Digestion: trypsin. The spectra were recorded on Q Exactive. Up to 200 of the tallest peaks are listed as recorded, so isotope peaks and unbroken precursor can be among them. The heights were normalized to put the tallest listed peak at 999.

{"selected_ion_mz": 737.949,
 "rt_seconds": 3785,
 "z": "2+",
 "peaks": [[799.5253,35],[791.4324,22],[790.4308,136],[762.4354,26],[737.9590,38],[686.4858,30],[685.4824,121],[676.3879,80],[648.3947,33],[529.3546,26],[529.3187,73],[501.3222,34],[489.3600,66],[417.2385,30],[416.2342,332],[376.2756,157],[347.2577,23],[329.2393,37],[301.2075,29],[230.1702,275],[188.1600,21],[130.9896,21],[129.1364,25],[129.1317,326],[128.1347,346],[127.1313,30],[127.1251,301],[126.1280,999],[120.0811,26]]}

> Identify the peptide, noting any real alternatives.
[+229.1629]-ADIFNPVIK[+229.1629] (0.99)

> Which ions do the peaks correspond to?
126.1280 is reporter ion; 128.1347 is reporter ion; 416.2342 is b(2); 129.1317 is reporter ion; 127.1251 is reporter ion; 230.1702 is cleaved tag; 376.2756 is y(1); 790.4308 is b(5); 685.4824 is y(4); 676.3879 is b(4); 529.3187 is b(3); 489.3600 is y(2); 737.9590 is precursor^2; 799.5253 is y(5); 501.3222 is a(3); 648.3947 is a(4); 417.2385 is b(2) isotope; 127.1313 is reporter ion; 686.4858 is y(4) isotope; 301.2075 is b(1); 120.0811 is F immonium; 762.4354 is a(5); 129.1364 is reporter ion; 791.4324 is b(5) isotope

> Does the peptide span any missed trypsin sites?
It has none.

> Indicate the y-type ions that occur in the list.
y1, y2, y4 and y5.

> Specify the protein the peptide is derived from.
Creatine kinase U-type, mitochondrial (ckmt1, Q7ZUN7), residues 120 to 128.

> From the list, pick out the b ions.
b1, b2, b3, b4 and b5.